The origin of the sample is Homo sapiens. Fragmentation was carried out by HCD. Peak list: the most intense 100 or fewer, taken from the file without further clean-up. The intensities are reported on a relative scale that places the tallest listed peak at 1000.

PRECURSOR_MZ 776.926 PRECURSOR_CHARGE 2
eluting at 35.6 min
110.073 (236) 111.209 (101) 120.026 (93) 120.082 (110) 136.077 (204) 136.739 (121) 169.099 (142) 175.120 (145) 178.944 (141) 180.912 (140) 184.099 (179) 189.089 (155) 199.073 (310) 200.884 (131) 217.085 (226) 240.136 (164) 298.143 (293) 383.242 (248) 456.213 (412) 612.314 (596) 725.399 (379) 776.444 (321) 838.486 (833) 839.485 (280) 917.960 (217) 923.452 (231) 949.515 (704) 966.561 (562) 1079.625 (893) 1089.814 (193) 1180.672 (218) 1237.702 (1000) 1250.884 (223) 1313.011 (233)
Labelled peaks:
| m/z | ion |
|---|---|
| 110.073 | imm H |
| 189.089 | a2+ |
| 199.073 | b2-H2O+ |
| 217.085 | b2+ |
| 298.143 | b3-H2O+ |
| 383.242 | y3+ |
| 456.213 | b5-H2O+ |
| 612.314 | y5+ |
| 725.399 | y6+ |
| 838.486 | y7+ |
| 839.485 | y7+ M+1 |
| 949.515 | y8-NH3+ |
| 1079.625 | y9+ |
| 1180.672 | y10+ |
| 1237.702 | y11+ |
Plausible peptides:
#1 DTVGTIQLINDHVK (high, 99%)
Modifications: none; Chemical formula: C67H113N19O23; Calculated monoisotopic mass: 1551.8257 Da; Protein: Kallistatin (SERPINA4, P29622); Position in protein: 174-187; Measured neutral mass: 1551.837 Da